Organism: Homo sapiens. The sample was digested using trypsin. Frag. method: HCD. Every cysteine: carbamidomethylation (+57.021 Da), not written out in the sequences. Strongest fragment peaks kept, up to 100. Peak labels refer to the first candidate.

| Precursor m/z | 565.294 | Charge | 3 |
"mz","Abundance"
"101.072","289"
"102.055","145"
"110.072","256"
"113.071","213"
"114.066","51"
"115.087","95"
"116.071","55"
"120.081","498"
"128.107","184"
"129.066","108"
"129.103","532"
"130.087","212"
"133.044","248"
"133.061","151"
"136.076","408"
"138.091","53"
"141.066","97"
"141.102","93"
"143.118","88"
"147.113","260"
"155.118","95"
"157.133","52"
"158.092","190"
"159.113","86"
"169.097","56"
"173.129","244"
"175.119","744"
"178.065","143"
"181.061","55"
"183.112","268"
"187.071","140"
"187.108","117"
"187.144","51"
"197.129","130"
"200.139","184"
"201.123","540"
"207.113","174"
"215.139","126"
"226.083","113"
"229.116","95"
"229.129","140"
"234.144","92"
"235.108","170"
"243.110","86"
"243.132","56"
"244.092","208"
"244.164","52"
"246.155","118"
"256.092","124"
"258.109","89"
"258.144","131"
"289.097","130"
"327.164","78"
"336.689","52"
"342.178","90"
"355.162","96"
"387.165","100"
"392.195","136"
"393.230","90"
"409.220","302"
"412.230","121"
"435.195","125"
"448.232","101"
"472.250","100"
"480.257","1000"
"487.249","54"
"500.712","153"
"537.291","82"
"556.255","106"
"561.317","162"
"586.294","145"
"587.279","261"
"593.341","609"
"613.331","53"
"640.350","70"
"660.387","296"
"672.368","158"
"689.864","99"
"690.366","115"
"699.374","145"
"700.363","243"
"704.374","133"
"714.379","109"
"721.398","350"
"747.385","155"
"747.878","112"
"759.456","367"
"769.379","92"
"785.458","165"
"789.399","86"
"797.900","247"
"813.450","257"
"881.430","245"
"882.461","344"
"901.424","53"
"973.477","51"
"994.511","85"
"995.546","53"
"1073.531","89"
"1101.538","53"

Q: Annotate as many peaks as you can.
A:
101.072	imm Q
133.044	imm C(cam)
136.076	imm Y
158.092	y(1)-NH3
173.129	a(2)
175.119	y(1)
183.112	b(2)-H2O
201.123	b(2)
207.113	int AY-CO
229.116	int DI
229.129	y(2)-NH3
235.108	int AY
246.155	y(2)
289.097	int CQ
387.165	int N[Deamidated]RD
392.195	y(3)-NH3
409.220	y(3)
472.250	b(4)
480.257	y(4)
487.249	b(8)^2+
587.279	b(5)
593.341	y(5)
672.368	a(6)
689.864	y(11)^2+
690.366	y(11)^2+ iso1
700.363	b(6)
704.374	y(6)-NH3
721.398	y(6)
747.385	y(12)^2+
789.399	y(13)-NH3^2+
797.900	y(13)^2+
813.450	b(7)
881.430	y(7)
973.477	b(8)
994.511	y(8)
1101.538	b(9)

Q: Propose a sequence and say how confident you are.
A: VTN[Deamidated]RDIICQIAYAR
Estimated probability: 99%
Other contenders: none close

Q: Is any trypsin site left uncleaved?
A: Total missed: 1 (after R4).

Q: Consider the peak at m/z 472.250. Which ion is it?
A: Assignment for m/z 472.250: b(4), i.e. the first 4 residues (VTNR), charge 1+.

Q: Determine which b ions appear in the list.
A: b2, b4, b5, b6, b7, b8 and b9.

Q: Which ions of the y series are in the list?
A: y1, y2, y3, y4, y5, y6, y7, y8, y11, y12 and y13.